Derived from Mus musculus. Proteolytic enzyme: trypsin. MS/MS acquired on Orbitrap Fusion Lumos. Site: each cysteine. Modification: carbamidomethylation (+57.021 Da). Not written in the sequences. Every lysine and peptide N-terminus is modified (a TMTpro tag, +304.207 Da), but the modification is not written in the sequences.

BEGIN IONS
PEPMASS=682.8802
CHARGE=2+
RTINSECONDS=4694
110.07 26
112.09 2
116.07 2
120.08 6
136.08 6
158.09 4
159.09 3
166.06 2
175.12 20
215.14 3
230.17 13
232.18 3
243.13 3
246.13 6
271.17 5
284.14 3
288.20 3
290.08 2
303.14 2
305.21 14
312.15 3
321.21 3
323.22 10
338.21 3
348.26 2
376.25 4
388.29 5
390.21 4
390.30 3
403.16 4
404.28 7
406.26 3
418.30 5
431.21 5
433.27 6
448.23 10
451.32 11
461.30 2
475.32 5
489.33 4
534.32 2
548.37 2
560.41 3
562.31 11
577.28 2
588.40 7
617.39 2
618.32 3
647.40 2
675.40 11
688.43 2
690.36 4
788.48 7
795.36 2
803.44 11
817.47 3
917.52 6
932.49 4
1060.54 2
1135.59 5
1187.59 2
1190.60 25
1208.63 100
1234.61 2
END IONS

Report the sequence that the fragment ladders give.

The precursor, m/z 682.8802 with charge state 2+, has neutral mass 1363.746 Da.

Take water plus a proton (19.018) as the start and read the y series from the C-terminus:
y1 175.12: +156.10 = R
y2 288.20: +113.08 = L/I
y3 448.23: +160.03 = C(+57.02)
y4 577.28: +129.05 = E
y5 690.36: +113.08 = L/I
y6 803.44: +113.08 = L/I
y7 932.49: +129.05 = E
MH+ minus the last y ion: 432.26 = Q with the terminal +304.21

Beginning at a proton (1.007), read the b ions from the N-terminus:
b1 433.27: +432.26 = Q with the terminal +304.21
b2 562.31: +129.04 = E
b3 675.40: +113.09 = L/I
b4 788.48: +113.08 = L/I
b5 917.52: +129.04 = E
Beyond the last b ion, up to the whole peptide (MH+, less water): 429.22 = a gap (residues unknown)

The assignment is QELLECIR, and calculation gives its mass as 1363.745 Da. The steps do not tell L from I, so the letters chosen there are not shown by the ladders.

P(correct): 99%
Fragment assignments:
m/z 175.12: y1+
m/z 305.21: whole tag
m/z 562.31: b2+
m/z 675.40: b3+
m/z 803.44: y6+
m/z 448.23: y3+
m/z 788.48: b4+
m/z 433.27: b1+
m/z 917.52: b5+
m/z 431.21: y3-NH3+
m/z 271.17: y2-NH3+
m/z 158.09: y1-NH3+
m/z 690.36: y5+
m/z 932.49: y7+
m/z 403.16: LEC internal
m/z 288.20: y2+
m/z 577.28: y4+
m/z 112.09: imm(R-NH3)
m/z 647.40: a3+
m/z 534.32: a2+